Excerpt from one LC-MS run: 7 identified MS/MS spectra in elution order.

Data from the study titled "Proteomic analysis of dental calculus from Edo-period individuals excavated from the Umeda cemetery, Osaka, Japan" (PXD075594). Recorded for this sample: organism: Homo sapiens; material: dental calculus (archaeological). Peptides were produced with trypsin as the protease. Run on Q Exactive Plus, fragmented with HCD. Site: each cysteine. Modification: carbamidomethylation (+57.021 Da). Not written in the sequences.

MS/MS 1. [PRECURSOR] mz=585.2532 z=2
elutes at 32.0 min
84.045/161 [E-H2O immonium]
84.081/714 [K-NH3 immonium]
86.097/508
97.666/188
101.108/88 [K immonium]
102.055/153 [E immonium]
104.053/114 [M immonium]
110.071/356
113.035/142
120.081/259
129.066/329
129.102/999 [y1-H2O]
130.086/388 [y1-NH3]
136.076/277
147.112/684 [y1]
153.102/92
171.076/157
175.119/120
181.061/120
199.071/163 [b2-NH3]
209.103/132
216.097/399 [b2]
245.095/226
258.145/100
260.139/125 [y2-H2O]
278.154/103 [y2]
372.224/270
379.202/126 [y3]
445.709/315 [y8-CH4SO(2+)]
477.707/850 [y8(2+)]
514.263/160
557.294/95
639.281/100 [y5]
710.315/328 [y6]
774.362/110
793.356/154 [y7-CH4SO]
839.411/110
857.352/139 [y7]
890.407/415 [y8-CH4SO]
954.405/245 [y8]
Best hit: TNPM[Oxidation]AMETMK
How sure: secure
Competing matches: none close

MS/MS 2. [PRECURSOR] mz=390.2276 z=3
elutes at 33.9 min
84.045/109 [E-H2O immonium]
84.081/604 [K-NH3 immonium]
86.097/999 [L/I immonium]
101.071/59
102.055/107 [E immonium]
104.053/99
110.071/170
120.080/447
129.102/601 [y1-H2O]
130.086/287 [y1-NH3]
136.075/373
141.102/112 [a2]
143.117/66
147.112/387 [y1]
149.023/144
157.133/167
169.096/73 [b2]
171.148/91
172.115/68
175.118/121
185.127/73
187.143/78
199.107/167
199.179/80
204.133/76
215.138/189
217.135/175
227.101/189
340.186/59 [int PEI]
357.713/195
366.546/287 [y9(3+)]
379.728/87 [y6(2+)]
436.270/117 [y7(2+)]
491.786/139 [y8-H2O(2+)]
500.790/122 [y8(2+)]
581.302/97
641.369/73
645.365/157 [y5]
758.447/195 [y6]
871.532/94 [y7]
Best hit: APEIIVRNEK
How sure: secure
Competing matches: none close

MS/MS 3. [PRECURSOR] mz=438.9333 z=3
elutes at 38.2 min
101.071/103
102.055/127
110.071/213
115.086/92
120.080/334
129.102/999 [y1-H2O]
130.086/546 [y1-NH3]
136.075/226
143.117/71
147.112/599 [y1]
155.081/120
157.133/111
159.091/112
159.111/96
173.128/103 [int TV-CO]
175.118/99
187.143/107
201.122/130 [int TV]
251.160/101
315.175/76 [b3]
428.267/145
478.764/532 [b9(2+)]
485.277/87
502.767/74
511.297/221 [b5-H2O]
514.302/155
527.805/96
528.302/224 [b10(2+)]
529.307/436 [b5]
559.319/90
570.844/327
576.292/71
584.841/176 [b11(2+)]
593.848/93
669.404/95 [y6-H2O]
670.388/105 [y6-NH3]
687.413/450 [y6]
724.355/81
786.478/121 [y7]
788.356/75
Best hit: GRTLTVGDRVIK
How sure: secure
Competing matches: none close

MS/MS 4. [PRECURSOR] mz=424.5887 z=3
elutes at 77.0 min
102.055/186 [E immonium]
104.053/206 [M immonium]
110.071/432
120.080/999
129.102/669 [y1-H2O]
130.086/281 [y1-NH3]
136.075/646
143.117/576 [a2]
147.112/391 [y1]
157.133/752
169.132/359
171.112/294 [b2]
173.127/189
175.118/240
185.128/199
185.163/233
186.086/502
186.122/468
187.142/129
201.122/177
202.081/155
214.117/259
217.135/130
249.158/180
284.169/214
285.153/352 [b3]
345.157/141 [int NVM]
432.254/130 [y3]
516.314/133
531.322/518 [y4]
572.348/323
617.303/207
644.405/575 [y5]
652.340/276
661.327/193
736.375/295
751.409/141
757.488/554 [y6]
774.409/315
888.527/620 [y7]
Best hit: VANVMLIVERK
How sure: secure
Competing matches: none close

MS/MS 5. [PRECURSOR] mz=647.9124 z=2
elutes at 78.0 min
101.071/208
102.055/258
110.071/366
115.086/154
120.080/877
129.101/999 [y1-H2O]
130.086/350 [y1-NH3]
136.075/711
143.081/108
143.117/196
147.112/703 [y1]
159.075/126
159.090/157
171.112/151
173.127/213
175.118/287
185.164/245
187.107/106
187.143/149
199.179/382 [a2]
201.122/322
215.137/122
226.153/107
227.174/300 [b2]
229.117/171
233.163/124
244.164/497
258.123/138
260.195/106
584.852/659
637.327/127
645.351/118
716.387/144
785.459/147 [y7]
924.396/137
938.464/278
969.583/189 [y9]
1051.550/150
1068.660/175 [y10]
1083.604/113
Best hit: LIVAIGRIPNTK
How sure: probable
Competing matches: none close

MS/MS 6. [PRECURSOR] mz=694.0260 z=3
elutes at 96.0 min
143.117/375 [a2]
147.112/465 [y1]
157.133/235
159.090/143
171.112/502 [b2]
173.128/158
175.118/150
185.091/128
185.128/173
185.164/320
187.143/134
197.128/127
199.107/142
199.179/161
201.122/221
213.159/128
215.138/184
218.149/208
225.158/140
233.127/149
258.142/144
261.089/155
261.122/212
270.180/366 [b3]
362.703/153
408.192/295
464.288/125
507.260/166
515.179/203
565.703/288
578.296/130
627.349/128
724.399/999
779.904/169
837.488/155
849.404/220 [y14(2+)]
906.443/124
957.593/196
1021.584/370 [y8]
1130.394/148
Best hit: GLVLSSEEDEPVVM[Oxidation]YLRK
How sure: probable
Competing matches: none close
Likely interfering peptide: TPDSTHDM[Oxidation]GGDIIPYFVAK, 3+, precursor 693.99. Ions: 199.107 b2 | 218.149 y2 | 627.349 y5 | 724.399 y6 | 837.488 y7 | 1130.394 b11

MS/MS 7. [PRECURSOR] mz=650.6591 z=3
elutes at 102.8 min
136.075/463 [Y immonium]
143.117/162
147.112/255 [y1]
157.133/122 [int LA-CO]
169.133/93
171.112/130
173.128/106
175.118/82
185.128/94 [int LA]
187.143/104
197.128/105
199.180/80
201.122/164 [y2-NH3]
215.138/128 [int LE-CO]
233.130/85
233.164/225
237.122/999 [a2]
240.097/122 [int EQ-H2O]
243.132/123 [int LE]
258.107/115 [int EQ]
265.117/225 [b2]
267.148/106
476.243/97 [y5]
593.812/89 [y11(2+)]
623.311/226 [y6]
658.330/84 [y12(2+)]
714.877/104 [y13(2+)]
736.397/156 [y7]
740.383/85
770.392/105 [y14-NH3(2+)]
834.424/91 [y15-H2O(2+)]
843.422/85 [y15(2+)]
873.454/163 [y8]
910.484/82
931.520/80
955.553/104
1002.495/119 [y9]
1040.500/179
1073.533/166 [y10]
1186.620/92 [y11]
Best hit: TYEQLELAEHIFGNSAK
How sure: secure
Competing matches: none close